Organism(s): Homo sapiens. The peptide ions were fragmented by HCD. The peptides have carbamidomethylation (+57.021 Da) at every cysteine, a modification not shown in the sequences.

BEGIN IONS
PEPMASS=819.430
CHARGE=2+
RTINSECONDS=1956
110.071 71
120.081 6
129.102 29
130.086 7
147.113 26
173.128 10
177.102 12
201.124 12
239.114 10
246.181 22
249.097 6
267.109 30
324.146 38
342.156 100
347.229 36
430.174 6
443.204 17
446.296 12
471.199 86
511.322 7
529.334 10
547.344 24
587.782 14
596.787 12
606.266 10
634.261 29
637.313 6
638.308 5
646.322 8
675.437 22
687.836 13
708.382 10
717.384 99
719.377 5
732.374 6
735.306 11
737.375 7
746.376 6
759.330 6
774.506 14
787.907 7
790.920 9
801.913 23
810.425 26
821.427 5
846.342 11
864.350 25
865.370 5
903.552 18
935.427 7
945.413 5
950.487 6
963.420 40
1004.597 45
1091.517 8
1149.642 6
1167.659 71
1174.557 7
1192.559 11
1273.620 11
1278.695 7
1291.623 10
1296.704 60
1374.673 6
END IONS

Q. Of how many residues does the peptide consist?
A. 14 amino acid residues.

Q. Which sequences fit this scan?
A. GFHEYTEVKTVTVK 0.99

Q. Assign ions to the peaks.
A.
147.11 → y1
246.18 → y2
347.23 → y3
446.30 → y4
547.34 → y5
675.44 → y6
774.51 → y7
903.55 → y8
1004.60 → y9
1167.66 → y10
1296.70 → y11
717.38 → y12^2+
790.92 → y13^2+
342.16 → b3
471.20 → b4
634.26 → b5
735.31 → b6
864.35 → b7
963.42 → b8
1091.52 → b9
1192.56 → b10
596.79 → b10^2+
1291.62 → b11
646.32 → b11^2+
746.38 → b13^2+
129.10 → y1-H2O
130.09 → y1-NH3
529.33 → y5-H2O
1149.64 → y10-H2O
1278.70 → y11-H2O
708.38 → y12-H2O^2+
324.15 → b3-H2O
846.34 → b7-H2O
945.41 → b8-H2O
1174.56 → b10-H2O
587.78 → b10-H2O^2+
1273.62 → b11-H2O
637.31 → b11-H2O^2+
1374.67 → b12-H2O
687.84 → b12-H2O^2+
737.38 → b13-H2O^2+
177.10 → a2
443.20 → a4
606.27 → a5
935.43 → a8
810.43 → p-H2O^2+
173.13 → int(TV-CO)
201.12 → int(TV)
239.11 → int(HE-CO)
249.10 → int(HE-H2O)
267.11 → int(HE)
430.17 → int(HEY)
110.07 → immonium H
120.08 → immonium F

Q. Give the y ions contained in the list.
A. y1, y2, y3, y4, y5, y6, y7, y8, y9, y10, y11, y12 and y13.

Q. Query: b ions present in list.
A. b3, b4, b5, b6, b7, b8, b9, b10, b11 and b13.

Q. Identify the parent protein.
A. Aldehyde dehydrogenase 1A1 (ALDH1A1, P00352), residues 482 to 495.

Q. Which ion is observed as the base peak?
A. The signal at m/z 342.156 is annotated b3: the first 3 residues (GFH), charge 1+.